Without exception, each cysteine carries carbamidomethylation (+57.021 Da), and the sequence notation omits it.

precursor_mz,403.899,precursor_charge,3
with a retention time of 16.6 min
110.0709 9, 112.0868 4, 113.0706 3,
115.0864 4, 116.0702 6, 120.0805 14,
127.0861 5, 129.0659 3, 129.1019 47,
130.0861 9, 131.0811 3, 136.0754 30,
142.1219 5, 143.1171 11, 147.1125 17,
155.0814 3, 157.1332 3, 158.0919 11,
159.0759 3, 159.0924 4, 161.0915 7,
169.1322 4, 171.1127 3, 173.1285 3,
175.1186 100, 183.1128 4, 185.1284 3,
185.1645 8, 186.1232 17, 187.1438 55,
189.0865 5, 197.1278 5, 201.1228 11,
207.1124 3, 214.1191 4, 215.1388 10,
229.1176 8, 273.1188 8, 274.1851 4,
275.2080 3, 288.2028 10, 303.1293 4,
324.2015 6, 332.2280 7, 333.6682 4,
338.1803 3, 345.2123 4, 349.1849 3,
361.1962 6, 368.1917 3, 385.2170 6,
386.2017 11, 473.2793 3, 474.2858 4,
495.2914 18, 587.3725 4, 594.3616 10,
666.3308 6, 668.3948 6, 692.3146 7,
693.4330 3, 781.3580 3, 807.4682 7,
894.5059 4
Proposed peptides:
- TITSNVVYGKK [0.99]
PTMs: none
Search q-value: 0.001
Precursor neutral mass: 1208.675 Da
Termini: one end was not made by the enzyme
Peaks accounted for: 187.1438 is a2, 129.1019 is y1-H2O, 136.0754 is imm(Y), 495.2914 is y4, 147.1125 is y1, 594.3616 is y5, 215.1388 is b2, 130.0861 is y1-NH3, 332.2280 is y3, 807.4682 is y7, 197.1278 is b2-H2O, 894.5059 is y8, 303.1293 is int TSN, 275.2080 is y2, 693.4330 is y6, 349.1849 is int YGK

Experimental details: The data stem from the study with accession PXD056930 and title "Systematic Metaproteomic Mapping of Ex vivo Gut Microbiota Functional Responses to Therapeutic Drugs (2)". Experimental condition: organism: human gut metagenome; material: feces (ex vivo cultured gut microbiota). Proteins were subjected to digestion with trypsin. Instrument: Orbitrap Exploris 480 (fragmentation by HCD).